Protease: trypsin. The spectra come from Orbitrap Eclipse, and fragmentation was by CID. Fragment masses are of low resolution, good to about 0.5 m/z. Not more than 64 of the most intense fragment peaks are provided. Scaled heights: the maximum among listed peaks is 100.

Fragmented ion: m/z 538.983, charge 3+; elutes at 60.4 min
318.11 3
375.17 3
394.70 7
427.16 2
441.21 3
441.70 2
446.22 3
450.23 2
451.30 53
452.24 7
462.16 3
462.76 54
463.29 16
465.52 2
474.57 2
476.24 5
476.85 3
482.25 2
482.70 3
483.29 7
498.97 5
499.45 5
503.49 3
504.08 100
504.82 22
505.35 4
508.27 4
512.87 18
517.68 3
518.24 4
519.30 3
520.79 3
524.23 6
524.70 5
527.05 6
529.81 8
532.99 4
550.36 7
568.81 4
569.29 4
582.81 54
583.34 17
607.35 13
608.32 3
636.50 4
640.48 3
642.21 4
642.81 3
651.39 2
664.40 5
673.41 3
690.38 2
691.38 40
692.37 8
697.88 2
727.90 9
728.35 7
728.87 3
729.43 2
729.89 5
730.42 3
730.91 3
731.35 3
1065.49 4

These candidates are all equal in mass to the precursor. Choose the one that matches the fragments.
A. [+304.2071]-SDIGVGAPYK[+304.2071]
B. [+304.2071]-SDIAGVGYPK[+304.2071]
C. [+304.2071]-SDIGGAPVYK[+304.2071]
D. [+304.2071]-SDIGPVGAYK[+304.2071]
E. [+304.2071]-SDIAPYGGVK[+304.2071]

Answer: E
The counts of b and y ions that match are 1 for A, 3 for B, 2 for C, 1 for D and 7 for E.

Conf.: secure
Annotated peaks: y1 at 451.30 | y2 at 550.36 | y3 at 607.35 | y4 at 664.40 | y6++ at 462.76 | b4 at 691.38 | b5++ at 394.70 | b6++ at 476.24 | b7++ at 504.82 | b8 at 1065.49 | b9++ at 582.81 | y1 iso1 at 452.24 | y3 iso1 at 608.32 | b4 iso1 at 692.37